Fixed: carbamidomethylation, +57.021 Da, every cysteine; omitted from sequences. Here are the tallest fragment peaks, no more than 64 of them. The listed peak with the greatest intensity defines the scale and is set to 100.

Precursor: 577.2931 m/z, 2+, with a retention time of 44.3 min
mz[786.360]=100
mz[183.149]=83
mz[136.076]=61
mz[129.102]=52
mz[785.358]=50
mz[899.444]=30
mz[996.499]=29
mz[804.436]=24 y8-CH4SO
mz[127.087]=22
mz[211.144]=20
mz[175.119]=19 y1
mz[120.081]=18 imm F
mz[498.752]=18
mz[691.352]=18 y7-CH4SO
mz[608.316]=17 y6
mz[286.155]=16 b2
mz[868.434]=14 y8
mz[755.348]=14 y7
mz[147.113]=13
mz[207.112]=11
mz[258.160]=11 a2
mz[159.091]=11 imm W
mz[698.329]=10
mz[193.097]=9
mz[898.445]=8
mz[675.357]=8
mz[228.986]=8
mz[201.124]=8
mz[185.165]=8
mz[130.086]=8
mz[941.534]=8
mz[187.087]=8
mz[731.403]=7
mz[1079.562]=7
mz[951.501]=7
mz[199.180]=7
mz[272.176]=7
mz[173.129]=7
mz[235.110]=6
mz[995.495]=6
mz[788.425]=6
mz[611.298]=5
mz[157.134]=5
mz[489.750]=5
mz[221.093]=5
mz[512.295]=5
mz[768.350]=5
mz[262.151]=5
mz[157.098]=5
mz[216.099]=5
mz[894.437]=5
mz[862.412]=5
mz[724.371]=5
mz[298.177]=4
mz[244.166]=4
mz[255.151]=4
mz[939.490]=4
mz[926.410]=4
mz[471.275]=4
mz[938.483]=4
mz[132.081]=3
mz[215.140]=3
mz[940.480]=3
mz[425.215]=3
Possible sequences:
- VWIM[+15.9949]GGAFTR 0.90
PTMs: oxidation on M4
Formula: C53H80N14O13S
Calculated monoisotopic mass: 1152.5750 Da
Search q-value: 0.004
Neutral mass: 1152.572 Da
Residues the ladder does not order: V1-W2, G5-T9

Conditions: The protease used was trypsin. Instrument: Orbitrap Exploris 480; fragmentation: HCD.